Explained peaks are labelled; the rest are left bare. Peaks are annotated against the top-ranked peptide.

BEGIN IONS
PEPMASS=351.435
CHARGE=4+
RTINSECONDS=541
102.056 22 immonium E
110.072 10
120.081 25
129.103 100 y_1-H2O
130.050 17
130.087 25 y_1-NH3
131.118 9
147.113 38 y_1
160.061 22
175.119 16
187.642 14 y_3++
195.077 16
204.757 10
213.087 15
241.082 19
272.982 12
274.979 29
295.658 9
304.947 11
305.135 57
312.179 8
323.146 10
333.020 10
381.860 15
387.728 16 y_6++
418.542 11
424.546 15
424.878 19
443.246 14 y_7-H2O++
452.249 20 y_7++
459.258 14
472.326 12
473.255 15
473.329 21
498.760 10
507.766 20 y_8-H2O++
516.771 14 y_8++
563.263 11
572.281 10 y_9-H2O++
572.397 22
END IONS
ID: LQEEEDREVKK - 0.99
Modifications: none | Intensity explained: 38% | Protein: Ras association domain-containing protein 2 (RASSF2, P50749) | Protein positions: 290-300 | Protein's organism: Homo sapiens | Observed mass: 1401.711 Da | Order not fixed by the main ion series: L1-E3, D6-E8, V9-K10

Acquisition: Sample origin: Homo sapiens. Protein digestion was performed with trypsin. Precursors were fragmented using HCD.